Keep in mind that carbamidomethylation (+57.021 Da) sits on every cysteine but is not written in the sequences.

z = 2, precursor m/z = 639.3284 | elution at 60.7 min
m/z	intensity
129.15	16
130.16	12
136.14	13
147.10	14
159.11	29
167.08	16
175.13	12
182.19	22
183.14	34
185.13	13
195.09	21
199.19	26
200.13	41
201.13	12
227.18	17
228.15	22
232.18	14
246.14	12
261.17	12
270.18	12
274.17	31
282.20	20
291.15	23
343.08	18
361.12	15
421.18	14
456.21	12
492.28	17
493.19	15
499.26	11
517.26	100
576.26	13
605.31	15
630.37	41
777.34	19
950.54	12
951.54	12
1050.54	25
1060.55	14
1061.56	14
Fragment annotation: 517.26 = y5; 200.13 = a2; 274.17 = y3-NH3; 159.11 = imm W; 1050.54 = y9; 291.15 = y3; 228.15 = b2; 777.34 = y7; 129.15 = y1-H2O; 147.10 = y1; 499.26 = y5-H2O
Proposed peptide: QVSWFLPEGSK (0.99)
Modified residues: none
Monoisotopic mass: 1276.6452 Da
Precursor mass error: -2.3 ppm
Precursor neutral mass: 1276.642 Da
Cleavage: one end was not made by the enzyme
Order not shown by the fragments: Q1-V2, S3-W4, F5-L6, P7-E8, G9-S10

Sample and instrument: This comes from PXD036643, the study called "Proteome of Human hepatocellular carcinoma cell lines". Sample from Homo sapiens. Sample conditions: run type: fraction series; strain: HCCLM3; material: cultured cells; health: hepatocellular carcinoma; medium: DMEM with 10% fetal bovine serum; extract: whole-cell lysate tryptic peptides, high-pH reversed-phase fractionated; fraction: 5. Cleavage enzyme: trypsin. Data were collected with HCD fragmentation on Q Exactive HF. The fragment scans are low resolution (about ±0.5 m/z).